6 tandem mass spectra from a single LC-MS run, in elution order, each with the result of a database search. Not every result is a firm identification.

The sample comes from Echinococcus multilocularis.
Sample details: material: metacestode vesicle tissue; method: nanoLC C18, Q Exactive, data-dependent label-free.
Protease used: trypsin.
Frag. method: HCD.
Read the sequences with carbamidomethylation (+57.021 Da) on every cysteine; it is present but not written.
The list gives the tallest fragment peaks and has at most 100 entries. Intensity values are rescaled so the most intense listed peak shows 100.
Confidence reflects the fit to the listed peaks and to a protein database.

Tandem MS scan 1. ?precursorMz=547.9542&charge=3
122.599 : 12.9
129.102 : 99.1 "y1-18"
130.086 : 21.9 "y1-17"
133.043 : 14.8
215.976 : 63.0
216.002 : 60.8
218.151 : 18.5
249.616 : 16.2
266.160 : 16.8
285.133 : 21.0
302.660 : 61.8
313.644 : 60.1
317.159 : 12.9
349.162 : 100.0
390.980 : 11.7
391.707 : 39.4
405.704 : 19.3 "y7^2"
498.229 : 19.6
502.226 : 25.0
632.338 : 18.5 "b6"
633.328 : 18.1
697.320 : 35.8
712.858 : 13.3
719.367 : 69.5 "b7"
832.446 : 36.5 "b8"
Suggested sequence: KVAFEGSLHQATEPK (unlikely)

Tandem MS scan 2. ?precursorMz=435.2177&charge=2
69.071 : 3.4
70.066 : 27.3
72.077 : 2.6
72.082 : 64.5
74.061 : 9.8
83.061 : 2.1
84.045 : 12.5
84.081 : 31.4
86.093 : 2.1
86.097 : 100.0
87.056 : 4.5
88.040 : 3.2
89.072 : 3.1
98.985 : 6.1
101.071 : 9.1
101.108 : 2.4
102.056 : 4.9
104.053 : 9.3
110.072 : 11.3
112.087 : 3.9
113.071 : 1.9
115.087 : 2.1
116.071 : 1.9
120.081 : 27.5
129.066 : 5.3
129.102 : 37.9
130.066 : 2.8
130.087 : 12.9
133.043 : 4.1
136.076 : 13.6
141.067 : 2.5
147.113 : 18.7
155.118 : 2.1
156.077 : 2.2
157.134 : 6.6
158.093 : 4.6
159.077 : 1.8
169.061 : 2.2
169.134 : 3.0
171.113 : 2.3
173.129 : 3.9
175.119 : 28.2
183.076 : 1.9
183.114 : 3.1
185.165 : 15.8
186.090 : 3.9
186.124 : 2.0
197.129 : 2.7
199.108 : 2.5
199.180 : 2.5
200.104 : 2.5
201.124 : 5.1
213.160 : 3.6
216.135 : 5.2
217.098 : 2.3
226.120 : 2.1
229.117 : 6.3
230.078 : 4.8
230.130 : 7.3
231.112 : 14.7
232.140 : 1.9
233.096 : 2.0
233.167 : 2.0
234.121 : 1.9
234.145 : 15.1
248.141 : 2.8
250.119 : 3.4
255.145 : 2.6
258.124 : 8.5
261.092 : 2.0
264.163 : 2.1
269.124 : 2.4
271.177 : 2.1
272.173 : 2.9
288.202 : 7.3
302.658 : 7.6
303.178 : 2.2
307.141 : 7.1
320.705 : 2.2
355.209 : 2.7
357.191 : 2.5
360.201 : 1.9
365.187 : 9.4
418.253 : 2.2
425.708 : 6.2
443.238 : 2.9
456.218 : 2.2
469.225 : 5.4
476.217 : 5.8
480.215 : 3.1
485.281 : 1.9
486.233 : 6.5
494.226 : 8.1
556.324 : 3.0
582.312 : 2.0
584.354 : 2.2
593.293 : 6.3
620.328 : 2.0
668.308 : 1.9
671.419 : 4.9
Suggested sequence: no confident match

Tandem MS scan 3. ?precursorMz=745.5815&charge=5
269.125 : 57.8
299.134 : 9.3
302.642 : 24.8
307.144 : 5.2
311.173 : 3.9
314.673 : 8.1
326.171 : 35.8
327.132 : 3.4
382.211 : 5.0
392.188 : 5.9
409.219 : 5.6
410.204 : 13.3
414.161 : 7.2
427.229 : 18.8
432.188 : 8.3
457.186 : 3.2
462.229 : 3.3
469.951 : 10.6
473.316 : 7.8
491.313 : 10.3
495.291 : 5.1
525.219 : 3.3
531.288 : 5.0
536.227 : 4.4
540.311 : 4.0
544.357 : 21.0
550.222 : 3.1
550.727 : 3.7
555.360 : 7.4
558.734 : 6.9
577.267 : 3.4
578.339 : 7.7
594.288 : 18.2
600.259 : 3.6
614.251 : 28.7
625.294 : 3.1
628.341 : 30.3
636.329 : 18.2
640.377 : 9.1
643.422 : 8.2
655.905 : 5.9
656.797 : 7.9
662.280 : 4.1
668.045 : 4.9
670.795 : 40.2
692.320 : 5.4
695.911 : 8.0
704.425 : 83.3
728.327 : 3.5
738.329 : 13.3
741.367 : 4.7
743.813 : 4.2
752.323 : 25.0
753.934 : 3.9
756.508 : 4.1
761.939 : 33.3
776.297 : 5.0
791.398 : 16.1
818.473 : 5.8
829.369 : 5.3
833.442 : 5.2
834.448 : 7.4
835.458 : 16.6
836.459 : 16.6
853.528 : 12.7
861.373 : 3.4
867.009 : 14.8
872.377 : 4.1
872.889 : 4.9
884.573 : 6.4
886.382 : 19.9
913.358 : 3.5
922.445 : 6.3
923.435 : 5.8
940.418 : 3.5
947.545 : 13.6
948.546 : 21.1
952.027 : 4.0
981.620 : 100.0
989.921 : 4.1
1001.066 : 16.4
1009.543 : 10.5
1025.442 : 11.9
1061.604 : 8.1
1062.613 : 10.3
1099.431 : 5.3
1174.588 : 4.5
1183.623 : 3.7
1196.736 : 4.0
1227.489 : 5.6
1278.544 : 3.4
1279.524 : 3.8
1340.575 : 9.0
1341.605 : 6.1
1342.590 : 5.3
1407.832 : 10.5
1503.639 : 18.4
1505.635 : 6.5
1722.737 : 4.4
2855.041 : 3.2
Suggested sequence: none found

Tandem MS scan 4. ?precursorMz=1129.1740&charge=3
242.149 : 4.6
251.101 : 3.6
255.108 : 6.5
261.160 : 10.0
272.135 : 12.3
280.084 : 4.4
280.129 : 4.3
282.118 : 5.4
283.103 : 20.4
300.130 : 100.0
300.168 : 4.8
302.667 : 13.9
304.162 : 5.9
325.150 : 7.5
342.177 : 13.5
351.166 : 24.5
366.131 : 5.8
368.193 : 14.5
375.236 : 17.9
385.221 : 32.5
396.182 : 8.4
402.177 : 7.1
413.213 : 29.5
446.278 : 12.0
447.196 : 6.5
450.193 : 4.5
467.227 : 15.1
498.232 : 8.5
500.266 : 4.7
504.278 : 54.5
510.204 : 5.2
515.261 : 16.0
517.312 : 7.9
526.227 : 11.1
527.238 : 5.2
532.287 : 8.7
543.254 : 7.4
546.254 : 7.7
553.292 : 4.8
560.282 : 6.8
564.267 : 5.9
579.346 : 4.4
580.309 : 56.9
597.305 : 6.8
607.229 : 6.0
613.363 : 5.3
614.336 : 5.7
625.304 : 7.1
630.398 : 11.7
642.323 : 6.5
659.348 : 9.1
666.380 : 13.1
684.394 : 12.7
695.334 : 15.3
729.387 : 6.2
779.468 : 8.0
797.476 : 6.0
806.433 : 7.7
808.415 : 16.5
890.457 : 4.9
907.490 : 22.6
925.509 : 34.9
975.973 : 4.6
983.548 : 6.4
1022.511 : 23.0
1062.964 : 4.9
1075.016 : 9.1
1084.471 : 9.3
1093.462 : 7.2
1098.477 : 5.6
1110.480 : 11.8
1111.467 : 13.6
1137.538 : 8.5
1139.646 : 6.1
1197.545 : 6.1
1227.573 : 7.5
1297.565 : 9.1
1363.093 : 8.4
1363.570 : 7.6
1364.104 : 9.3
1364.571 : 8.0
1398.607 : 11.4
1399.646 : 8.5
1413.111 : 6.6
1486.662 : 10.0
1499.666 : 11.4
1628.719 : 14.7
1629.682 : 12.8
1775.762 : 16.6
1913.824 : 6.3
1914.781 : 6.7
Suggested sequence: none found

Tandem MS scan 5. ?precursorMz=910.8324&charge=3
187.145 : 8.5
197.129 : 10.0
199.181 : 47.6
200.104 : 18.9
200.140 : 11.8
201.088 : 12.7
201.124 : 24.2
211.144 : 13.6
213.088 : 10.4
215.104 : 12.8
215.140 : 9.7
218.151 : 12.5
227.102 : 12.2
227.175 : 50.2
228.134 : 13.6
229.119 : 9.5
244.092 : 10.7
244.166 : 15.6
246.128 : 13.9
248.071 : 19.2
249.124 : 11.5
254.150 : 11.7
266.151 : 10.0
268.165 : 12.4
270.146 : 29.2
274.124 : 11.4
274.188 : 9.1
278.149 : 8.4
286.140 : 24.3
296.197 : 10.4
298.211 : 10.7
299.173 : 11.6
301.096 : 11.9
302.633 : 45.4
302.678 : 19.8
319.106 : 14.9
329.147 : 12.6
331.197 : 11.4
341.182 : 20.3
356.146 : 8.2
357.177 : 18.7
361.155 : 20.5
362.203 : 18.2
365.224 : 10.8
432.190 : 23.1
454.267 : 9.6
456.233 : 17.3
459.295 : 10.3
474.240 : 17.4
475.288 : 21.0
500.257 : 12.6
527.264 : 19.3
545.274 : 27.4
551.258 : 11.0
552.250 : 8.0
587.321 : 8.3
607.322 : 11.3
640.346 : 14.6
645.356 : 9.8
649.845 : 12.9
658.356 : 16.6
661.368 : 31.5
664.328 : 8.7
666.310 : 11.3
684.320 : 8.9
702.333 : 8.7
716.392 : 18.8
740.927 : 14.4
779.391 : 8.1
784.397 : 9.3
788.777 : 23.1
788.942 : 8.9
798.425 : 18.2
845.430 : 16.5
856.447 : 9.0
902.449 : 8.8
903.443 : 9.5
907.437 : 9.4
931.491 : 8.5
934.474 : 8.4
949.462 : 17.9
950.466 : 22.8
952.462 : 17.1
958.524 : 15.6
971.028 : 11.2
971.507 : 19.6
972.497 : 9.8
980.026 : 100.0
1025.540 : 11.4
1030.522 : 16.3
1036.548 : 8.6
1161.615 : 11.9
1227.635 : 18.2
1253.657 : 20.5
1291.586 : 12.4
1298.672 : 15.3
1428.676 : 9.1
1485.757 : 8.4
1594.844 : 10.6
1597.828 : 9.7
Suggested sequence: unknown

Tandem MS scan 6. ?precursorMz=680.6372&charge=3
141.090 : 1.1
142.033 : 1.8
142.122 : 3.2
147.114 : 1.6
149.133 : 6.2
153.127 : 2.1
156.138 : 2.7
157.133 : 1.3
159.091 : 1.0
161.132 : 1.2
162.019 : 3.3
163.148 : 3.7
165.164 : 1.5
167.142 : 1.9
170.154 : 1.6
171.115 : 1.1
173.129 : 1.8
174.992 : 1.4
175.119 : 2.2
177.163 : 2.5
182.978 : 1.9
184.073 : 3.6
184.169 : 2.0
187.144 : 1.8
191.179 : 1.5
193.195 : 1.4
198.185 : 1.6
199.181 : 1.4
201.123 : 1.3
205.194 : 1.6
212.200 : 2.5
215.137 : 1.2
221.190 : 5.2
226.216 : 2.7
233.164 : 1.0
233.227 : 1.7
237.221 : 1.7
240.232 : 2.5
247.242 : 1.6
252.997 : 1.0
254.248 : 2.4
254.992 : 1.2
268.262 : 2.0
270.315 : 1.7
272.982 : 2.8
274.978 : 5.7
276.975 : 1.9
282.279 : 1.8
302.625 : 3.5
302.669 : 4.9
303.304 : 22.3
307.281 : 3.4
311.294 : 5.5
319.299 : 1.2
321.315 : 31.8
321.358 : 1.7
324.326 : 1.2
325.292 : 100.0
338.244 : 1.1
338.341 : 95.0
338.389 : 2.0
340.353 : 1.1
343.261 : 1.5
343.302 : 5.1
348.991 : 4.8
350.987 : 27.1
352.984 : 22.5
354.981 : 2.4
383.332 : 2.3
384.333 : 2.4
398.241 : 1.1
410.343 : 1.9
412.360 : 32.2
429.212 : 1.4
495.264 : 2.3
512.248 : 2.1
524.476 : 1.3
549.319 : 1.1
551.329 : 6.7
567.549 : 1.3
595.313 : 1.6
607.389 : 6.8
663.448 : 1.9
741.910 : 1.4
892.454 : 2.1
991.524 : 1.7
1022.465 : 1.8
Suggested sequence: none found